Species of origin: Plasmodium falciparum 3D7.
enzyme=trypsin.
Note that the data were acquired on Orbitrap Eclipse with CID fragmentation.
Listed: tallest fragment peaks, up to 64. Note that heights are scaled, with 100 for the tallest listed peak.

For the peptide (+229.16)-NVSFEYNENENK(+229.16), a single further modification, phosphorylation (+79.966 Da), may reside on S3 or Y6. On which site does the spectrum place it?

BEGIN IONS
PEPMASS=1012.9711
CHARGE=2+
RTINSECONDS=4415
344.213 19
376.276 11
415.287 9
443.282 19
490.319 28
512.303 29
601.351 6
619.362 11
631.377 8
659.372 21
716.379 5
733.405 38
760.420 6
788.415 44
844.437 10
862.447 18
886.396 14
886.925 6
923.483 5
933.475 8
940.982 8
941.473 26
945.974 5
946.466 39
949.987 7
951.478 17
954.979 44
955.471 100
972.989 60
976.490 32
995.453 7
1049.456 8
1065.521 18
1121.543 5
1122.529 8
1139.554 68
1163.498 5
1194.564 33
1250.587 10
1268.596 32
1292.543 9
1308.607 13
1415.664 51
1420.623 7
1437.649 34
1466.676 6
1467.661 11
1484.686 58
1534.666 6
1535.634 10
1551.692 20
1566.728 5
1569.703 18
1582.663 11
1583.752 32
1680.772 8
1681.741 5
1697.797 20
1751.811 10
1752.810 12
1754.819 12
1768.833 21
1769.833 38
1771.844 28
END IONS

y7 at 1139.554, y8 at 1268.596 and y9 at 1415.664 will fit S3 but will not fit Y6. The modification is placed on S3, which gives (+229.16)-NVS(+79.97)FEYNENENK(+229.16).

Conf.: near certain
Peak annotations: [(344.213, "b1"), (376.276, "y1"), (415.287, "a2"), (443.282, "b2"), (490.319, "y2"), (512.303, "b3-H3PO4"), (601.351, "y3-H2O"), (619.362, "y3"), (659.372, "b4-H3PO4"), (716.379, "y4-NH3"), (733.405, "y4"), (788.415, "b5-H3PO4"), (844.437, "y5-H2O"), (862.447, "y5"), (886.396, "b5"), (951.478, "b6-H3PO4"), (976.490, "y6"), (1049.456, "b6"), (1065.521, "b7-H3PO4"), (1121.543, "y7-H2O"), (1122.529, "y7-NH3"), (1139.554, "y7"), (1163.498, "b7"), (1194.564, "b8-H3PO4"), (1250.587, "y8-H2O"), (1268.596, "y8"), (1292.543, "b8"), (1308.607, "b9-H3PO4"), (1415.664, "y9"), (1437.649, "b10-H3PO4"), (1484.686, "y10-H3PO4"), (1535.634, "b10"), (1551.692, "b11-H3PO4"), (1582.663, "y10"), (1583.752, "y11-H3PO4"), (1681.741, "y11")]